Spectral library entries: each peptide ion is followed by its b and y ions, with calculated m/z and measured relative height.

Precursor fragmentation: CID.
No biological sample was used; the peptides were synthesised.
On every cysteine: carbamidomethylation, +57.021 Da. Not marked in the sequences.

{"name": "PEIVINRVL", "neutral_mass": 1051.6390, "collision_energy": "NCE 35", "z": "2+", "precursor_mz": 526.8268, "mz": [227.103,231.170,340.187,387.271,411.745,413.779,439.255,461.279,478.300,501.314,552.339,614.398,666.382,713.467,822.483,826.551,921.552,955.594], "intensity": [599,40,539,80,769,30,360,889,20,410,130,949,30,939,130,999,50,100], "ion": ["b2","y2","b3","y3","b7++","y7++","b4","b8++","y8++","y4","b5","y5","b6","y6","b7","y7","b8","y8"]}

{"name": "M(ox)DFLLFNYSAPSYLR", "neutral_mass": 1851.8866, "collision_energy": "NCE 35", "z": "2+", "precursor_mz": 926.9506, "mz": [288.203,410.138,451.266,478.745,523.222,538.298,635.351,636.306,706.388,783.375,793.420,795.919,897.417,956.484,1060.481,1070.526,1147.513,1217.595,1218.550,1330.679,1402.635,1443.763,1565.698,1590.832,1678.782], "intensity": [10,140,20,10,100,20,999,370,340,170,390,30,70,230,150,430,110,579,509,250,10,80,10,10,20], "ion": ["y2","b3","y3","y8++","b4","y4","y5","b5","y6","b6","y7","y13++","b7","y8","b8","y9","b9","y10","b10","y11","b12","y12","b13","y13","b14"]}

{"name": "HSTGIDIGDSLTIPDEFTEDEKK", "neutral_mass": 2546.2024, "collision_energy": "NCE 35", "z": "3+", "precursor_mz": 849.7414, "mz": [275.208,324.664,326.146,362.685,375.187,383.167,391.196,404.250,448.709,492.225,496.251,513.243,519.277,548.767,570.756,599.291,611.278,619.283,648.320,655.833,675.825,704.359,724.362,726.349,749.368,761.873,781.384,782.891,826.394,883.920,896.436,899.928,912.431,950.452,968.973,983.443,1014.973,1025.479,1026.486,1072.487,1083.028,1096.527,1111.539,1137.008,1140.505,1162.063,1197.575,1201.056,1205.579,1237.558,1310.659,1350.642,1407.711,1451.690,1522.738,1651.781], "intensity": [20,10,20,40,30,20,30,30,40,50,60,60,40,30,70,110,120,450,70,30,120,70,170,170,110,50,100,80,120,40,150,40,50,60,80,100,50,100,70,20,30,250,120,20,60,220,100,50,160,999,200,50,10,80,10,10], "ion": ["y2","y5++","b3","b7++","y6++","b4","b8++","y3","b9++","b10++","b5","y8++","y4","b11++","y9++","b12++","b6","y10++","y5","b13++","y11++","b14++","b7","y12++","y6","b15++","b8","y13++","b16++","y15++","y7","b17++","y16++","b18++","y17++","b10","b19++","y8","y18++","b20++","y19++","b11","y20++","b21++","y9","y21++","b12","b22++","y22++","y10","b13","y11","b14","y12","b15","b16"]}

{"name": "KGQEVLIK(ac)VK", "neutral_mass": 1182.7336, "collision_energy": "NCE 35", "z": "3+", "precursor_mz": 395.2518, "mz": [147.113,208.647,222.116,246.181,265.189,271.650,314.182,328.192,371.265,384.734,416.287,443.225,469.787,499.816,519.321,528.327,529.371,655.377,768.461,938.567], "intensity": [110,20,10,220,110,90,280,739,410,180,839,779,509,10,140,40,999,250,80,30], "ion": ["y1","y3++","b4++","y2","y4++","b5++","b3","b6++","y6++","b7++","y3","b4","b8++","y8++","b9++","y9++","y4","b6","b7","b8"]}

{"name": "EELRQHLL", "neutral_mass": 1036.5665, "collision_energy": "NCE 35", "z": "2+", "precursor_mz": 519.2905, "mz": [245.186,333.706,382.245,390.248,397.201,453.743,454.769,510.303,528.278,656.336,666.405,779.489,793.395,906.479], "intensity": [70,10,40,90,999,819,270,629,20,110,20,20,330,10], "ion": ["y2","y5++","y3","y6++","b6++","b7++","y7++","y4","b4","b5","y5","y6","b6","b7"]}

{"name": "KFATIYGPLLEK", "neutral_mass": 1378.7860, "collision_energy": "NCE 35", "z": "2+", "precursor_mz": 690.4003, "mz": [276.155,347.208,389.239,448.255,517.300,561.340,599.376,617.348,656.398,724.403,781.424,819.461,932.545,991.561,1033.593,1104.630,1233.688,1251.698], "intensity": [110,60,70,50,30,270,100,40,529,180,60,999,270,120,320,659,200,569], "ion": ["y2","b3","y3","b4","y9++","b5","y5","b11++","y6","b6","b7","y7","y8","b9","y9","y10","b11","y11"]}

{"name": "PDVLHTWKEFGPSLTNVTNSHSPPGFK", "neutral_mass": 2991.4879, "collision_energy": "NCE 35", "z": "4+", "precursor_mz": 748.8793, "mz": [213.087,281.653,286.149,294.181,312.155,324.163,332.177,351.203,357.845,369.526,385.203,390.868,418.549,425.239,428.719,428.883,448.255,462.565,469.907,485.741,489.264,500.260,529.271,536.265,545.308,553.785,561.621,562.298,570.295,580.629,585.799,608.309,627.319,629.651,632.340,641.332,642.820,655.830,663.346,672.666,675.014,693.344,704.356,713.029,715.364,742.039,769.399,777.390,787.726,793.402,804.414,811.073,816.736,841.928,849.425,854.938,856.431,870.439,881.438,894.454,900.445,911.960,927.477,943.973,949.468,961.494,965.819,970.474,977.520,1008.495,1012.018,1069.039,1071.522,1072.542,1106.563,1112.555,1170.590,1216.106,1224.601,1253.631,1284.633,1310.653,1341.177,1350.164,1385.681], "intensity": [36,24,24,36,180,36,24,12,12,24,72,36,36,96,144,48,84,72,72,120,144,84,60,120,662,229,698,36,24,72,96,48,373,144,385,253,337,409,169,193,72,493,132,193,253,48,144,169,144,518,337,638,361,987,193,180,999,578,96,409,241,217,409,409,169,132,253,169,144,337,72,48,205,169,48,120,36,36,36,60,72,205,12,60,48], "ion": ["b2","b5++","y8+++","y2","b3","y9+++","b6++","y3","y10+++","b9+++","y7++","y11+++","b10+++","b4","y8++","y12+++","y4","y13+++","b12+++","y9++","b8++","y14+++","y15+++","y10++","y5","b9++","y16+++","b5","b15+++","y17+++","y11++","b16+++","b10++","y18+++","y6","b17+++","y12++","b11++","b6","y19+++","b18+++","y13++","b12++","b19+++","y20+++","b20+++","y7","y21+++","b21+++","y15++","b14++","y22+++","b22+++","y16++","b7","b15++","y8","y17++","b24+++","y24+++","b25+++","b16++","y25+++","y18++","b26+++","b17++","y26+++","y9","b8","y19++","b18++","b19++","y10","y20++","b9","b20++","y11","y22++","b22++","b10","y12","b11","y24++","b25++","y13"]}

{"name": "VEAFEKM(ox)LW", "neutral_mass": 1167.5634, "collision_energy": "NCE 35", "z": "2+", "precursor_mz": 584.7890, "mz": [205.097,229.118,300.155,318.181,426.202,435.215,447.224,465.217,470.733,482.744,535.255,576.266,593.312,704.361,722.354,851.397,869.423,940.460,964.481,1069.502], "intensity": [320,280,190,190,40,20,80,50,150,110,50,270,190,80,310,300,310,739,999,20], "ion": ["y1","b2","b3","y2","b7++","y6++","b4","y3","y7++","b8++","y8++","b5","y4","b6","y5","b7","y6","y7","b8","y8"]}

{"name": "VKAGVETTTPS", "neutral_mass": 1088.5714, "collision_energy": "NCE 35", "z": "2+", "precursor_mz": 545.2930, "mz": [203.103,228.171,304.150,356.229,455.298,492.772,506.246,584.340,635.288,685.388,786.436,862.415,887.483], "intensity": [410,50,60,20,100,50,40,80,60,40,70,110,999], "ion": ["y2","b2","y3","b4","b5","b10++","y5","b6","y6","b7","b8","y9","b9"]}

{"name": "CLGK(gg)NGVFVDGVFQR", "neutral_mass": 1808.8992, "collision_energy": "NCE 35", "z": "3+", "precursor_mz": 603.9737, "mz": [175.119,225.627,274.122,275.161,303.178,331.143,344.166,361.185,372.677,410.719,422.211,450.246,484.253,495.745,533.788,545.279,549.314,562.298,573.281,619.320,631.303,680.838,687.324,721.363,740.389,744.346,754.372,768.900,818.401,820.431,825.442,843.414,967.500,990.483,1066.568,1089.551,1261.599], "intensity": [30,40,110,30,80,50,20,30,30,110,270,559,410,330,130,460,160,50,100,40,80,270,130,999,50,50,80,509,140,420,100,420,290,90,20,20,10], "ion": ["y1","y3++","b2","y4++","y2","b3","b5++","y6++","b6++","y7++","b7++","y3","y8++","b8++","y9++","b9++","y4","y10++","b4","y11++","b11++","b12++","b5","y6","y12++","b6","b13++","y13++","b14++","y7","y14++","b7","y8","b8","y9","b9","b11"]}

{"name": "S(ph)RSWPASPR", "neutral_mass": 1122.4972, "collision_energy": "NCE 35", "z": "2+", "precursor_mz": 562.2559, "mz": [175.119,272.172,324.107,357.190,359.204,383.158,400.706,411.139,430.241,475.200,478.757,527.294,597.218,694.271,713.373,765.308,800.405,852.340,949.393], "intensity": [60,230,150,10,100,20,10,50,30,30,859,999,689,20,180,90,310,210,30], "ion": ["y1","y2","b2","y6++","y3","b6++","y7++","b3","y4","b8++","y8++","y5","b4","b5","y6","b6","y7","b7","b8"]}

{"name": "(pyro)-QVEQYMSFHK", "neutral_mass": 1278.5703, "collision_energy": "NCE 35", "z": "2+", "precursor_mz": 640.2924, "mz": [211.108,284.172,340.150,406.692,431.240,468.209,470.721,518.272,535.242,567.240,584.776,631.272,649.313,762.313,812.376,849.345,940.435,1069.477,1133.472], "intensity": [80,110,200,10,160,430,100,839,150,20,30,999,480,70,799,40,110,10,230], "ion": ["b2","y2","b3","y6++","y3","b4","y7++","y4","y8++","b9++","y9++","b5","y5","b6","y6","b7","y7","y8","b9"]}